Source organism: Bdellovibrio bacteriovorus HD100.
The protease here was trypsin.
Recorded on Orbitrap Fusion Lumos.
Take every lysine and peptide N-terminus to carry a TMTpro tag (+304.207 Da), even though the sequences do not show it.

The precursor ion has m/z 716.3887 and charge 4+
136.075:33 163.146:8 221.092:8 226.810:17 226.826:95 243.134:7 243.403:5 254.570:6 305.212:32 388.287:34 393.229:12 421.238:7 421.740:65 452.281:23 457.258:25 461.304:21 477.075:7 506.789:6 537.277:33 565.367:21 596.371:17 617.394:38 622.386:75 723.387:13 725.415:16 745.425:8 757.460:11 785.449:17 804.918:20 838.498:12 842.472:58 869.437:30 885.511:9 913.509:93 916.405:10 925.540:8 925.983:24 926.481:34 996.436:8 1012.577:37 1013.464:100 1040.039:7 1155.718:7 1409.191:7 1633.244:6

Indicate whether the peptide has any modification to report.
No, nothing to report.

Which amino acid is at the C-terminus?
Arginine, written R.

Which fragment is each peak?
m/z 537.277: y4
m/z 916.405: y7 +YTD
m/z 1013.464: y8 +P
m/z 723.387: y9^2 +K
m/z 804.918: y10^2 +Y
m/z 869.437: y11^2 +E
m/z 925.983: y12^2 +L
m/z 452.281: b1 +F
m/z 565.367: b2 +I
m/z 622.386: b3 +G
m/z 785.449: b4 +Y
m/z 842.472: b5 +G
m/z 913.509: b6 +A
m/z 1012.577: b7 +V
m/z 925.540: b11^2
m/z 996.436: y8-17
m/z 757.460: a4
m/z 885.511: a6
m/z 221.092: int. GY
m/z 243.134: int. LE
m/z 596.371: int. YK
m/z 725.415: int. EYK
m/z 838.498: int. LEYK
m/z 136.075: Y immonium
m/z 305.212: intact tag
m/z 926.481: y12^2+i

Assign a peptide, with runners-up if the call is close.
FIGYGAVLEYKPYTDTNFR
Assignment confidence: high